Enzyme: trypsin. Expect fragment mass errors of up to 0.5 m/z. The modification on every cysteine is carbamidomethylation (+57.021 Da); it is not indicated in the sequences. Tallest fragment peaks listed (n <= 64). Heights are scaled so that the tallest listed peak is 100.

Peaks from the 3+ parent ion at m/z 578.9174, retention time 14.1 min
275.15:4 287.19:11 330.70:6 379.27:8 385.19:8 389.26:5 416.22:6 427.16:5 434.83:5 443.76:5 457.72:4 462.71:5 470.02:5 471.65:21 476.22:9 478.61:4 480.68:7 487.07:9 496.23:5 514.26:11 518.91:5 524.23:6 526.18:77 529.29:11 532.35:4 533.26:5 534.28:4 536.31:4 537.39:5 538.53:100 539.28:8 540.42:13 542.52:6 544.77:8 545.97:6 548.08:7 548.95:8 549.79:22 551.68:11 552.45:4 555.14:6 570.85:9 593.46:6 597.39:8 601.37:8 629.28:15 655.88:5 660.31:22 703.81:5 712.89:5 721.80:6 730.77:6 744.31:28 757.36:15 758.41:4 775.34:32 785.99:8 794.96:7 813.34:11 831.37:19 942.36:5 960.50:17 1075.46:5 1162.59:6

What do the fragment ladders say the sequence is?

Taking the precursor at m/z 578.9174 with its charge of 3+, we get a neutral mass of 1733.730 Da.

y series | from C-terminus | start H2O + H+ (19.018):
y2 275.15: +256.13 = perhaps K/Q + K/Q
y3 389.26: +114.11 = N
y4 476.22: +86.96 = S
y6 660.31: +184.09 = possibly A + L/I, or P + S
y7 775.34: +115.03 = D
From: last y ion; to: whole peptide (MH+); difference: 959.40 = an unresolved gap

The b series is read from the N-terminus and starts from a proton (1.007):
b 385.19: +384.18 = an unresolved gap
b 514.26: +129.07 = E
b 629.28: +115.02 = D
b 744.31: +115.03 = D
b 831.37: +87.06 = S
b 960.50: +129.13 = E
b 1075.46: +114.96 = D

These steps get as far as (384.18 Da)EDDSED(184.09 Da)SN(256.13 Da), leaving the gaps open.

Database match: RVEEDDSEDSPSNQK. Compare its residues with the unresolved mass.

The gap of 384.18 is RVE, calculated 384.212.
The gap of 184.09 is SP, calculated 184.085.
The gap of 256.13 is QK, calculated 256.154.
Its calculated mass is 1733.734 Da, and the precursor gives 1733.730.

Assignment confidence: firm
Assigned peaks:
* 275.15 = y_2
* 287.19 = y_5 2+
* 330.70 = y_6 2+
* 385.19 = b_3
* 389.26 = y_3
* 416.22 = b_7 2+
* 471.65 = b_8-H2O 2+
* 476.22 = y_4
* 480.68 = b_8 2+
* 514.26 = b_4
* 529.29 = b_9-H2O 2+
* 538.53 = b_9 2+
* 544.77 = y_10-H2O 2+
* 629.28 = b_5
* 660.31 = y_6
* 730.77 = b_13 2+
* 744.31 = b_6
* 757.36 = y_7-H2O
* 758.41 = y_7-H2O M+1
* 775.34 = y_7
* 794.96 = b_14 2+
* 813.34 = b_7-H2O
* 831.37 = b_7
* 942.36 = b_8-H2O
* 960.50 = b_8
* 1075.46 = b_9